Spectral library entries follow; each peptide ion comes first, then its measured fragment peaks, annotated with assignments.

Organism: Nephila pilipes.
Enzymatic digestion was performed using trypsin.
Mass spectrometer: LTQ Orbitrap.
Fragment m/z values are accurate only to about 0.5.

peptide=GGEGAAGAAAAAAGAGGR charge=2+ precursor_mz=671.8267
BEGIN PEAKS
289.4 → 5.5
300.2 → 3.5
336.1 → 3.3
344.3 → 8.3 (a5)
360.3 → 11.2 (y4)
362.1 → 6.0
368.3 → 4.4
372.1 → 4.7 (b5)
376.4 → 3.7
397.3 → 4.0
417.2 → 48.6 (y5)
425.2 → 9.3 (b6-H2O)
445.0 → 3.5
446.1 → 15.7
463.2 → 25.4
482.5 → 3.4
488.3 → 40.3 (y6)
489.5 → 7.6
502.3 → 7.3
514.1 → 4.4
520.4 → 8.0
529.3 → 3.2
530.5 → 3.5
532.2 → 3.9
547.1 → 20.0
553.2 → 9.1 (b8-H2O)
559.4 → 37.8 (y7)
568.4 → 5.4
571.3 → 6.9 (b8)
581.6 → 17.5
583.0 → 6.2
583.7 → 3.9
592.4 → 9.0
594.2 → 3.4
599.6 → 4.0
600.9 → 3.1
605.0 → 11.4
611.4 → 3.4
613.7 → 14.4
617.6 → 5.1
618.9 → 46.2
624.2 → 11.2 (b9-H2O)
625.5 → 7.5
627.7 → 100.0
629.1 → 3.1
630.4 → 35.0 (y8)
631.5 → 5.1 (y8+i)
634.2 → 4.0
636.0 → 6.6
642.5 → 5.6
649.4 → 10.4
653.2 → 10.0
654.3 → 62.3
655.2 → 8.4
660.5 → 5.7
663.0 → 71.6 (prec-H2O²⁺)
663.8 → 11.4
687.3 → 6.8
695.4 → 9.2 (b10-H2O)
701.5 → 29.9 (y9)
702.6 → 3.5 (y9+i)
710.5 → 9.0
713.3 → 18.8 (b10)
717.8 → 3.4
721.0 → 3.7
754.8 → 4.0
766.3 → 23.5 (b11-H2O)
772.4 → 23.9 (y10)
779.6 → 14.1
780.4 → 4.0
784.2 → 17.4 (b11)
797.2 → 26.1
810.4 → 3.4
824.2 → 8.1
838.6 → 4.1
843.5 → 15.4 (y11)
853.9 → 3.1
855.2 → 27.9 (b12)
863.5 → 4.2
868.4 → 10.7
871.2 → 22.6
881.3 → 65.9
897.4 → 28.9
900.5 → 34.2 (y12)
908.4 → 14.7 (b13-H2O)
926.3 → 51.7 (b13)
964.2 → 5.5
965.6 → 7.0 (b14-H2O)
971.3 → 15.3 (y13)
982.3 → 36.8
1012.5 → 4.6
1036.9 → 5.8
1044.0 → 10.6
1054.2 → 24.5
1101.2 → 10.5
1111.1 → 11.7
1126.3 → 9.1
1169.6 → 3.8
1183.3 → 13.1
1218.8 → 10.1
END PEAKS
ID confidence: very strong, 99%